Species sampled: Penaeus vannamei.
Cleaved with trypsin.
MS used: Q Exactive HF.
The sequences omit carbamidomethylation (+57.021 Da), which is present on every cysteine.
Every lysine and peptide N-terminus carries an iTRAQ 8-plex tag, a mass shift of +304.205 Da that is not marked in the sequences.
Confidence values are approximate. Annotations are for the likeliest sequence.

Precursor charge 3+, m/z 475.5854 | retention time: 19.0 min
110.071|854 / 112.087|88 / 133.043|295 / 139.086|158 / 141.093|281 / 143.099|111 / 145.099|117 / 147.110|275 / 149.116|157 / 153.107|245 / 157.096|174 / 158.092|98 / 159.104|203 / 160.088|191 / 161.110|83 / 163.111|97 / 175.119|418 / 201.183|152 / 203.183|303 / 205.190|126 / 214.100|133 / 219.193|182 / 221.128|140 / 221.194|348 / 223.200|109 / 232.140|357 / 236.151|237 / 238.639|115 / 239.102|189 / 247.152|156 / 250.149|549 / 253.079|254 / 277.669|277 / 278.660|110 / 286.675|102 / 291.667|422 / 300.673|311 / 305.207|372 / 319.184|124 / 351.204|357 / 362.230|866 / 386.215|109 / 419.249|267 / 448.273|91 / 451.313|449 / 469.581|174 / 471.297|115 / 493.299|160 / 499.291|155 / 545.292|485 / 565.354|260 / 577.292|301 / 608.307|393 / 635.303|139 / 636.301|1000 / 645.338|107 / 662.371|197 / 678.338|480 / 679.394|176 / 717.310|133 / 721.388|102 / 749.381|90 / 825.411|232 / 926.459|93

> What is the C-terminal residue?
Arginine (R)

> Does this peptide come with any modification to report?
Modifications to report: none.

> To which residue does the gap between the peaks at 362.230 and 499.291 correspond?
The gap equals 137.061 and corresponds to histidine (H), which has a residue mass of 137.059.

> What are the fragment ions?
175.119 = y1 +R | 577.292 = y5 | 678.338 = y6 +T | 825.411 = y7 +F | 926.459 = y8 +T | 362.230 = b1 +G | 499.291 = b2 +H | 250.149 = b2(2+) | 300.673 = b3(2+) +T | 158.092 = y1-NH3 | 291.667 = b3-H2O(2+) | 471.297 = a2 | 469.581 = precursor-H2O(3+) | 110.071 = Imm-H | 112.087 = Imm-R-NH3

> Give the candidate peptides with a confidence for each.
{"GHTFTTTAER": "firm, 99%"}

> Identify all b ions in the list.
b1, b2 and b3.

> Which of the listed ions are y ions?
y1, y5, y6, y7 and y8.

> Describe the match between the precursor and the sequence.
Computed m/z 475.5860, giving -1.3 ppm error.

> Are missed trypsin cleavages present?
No missed sites.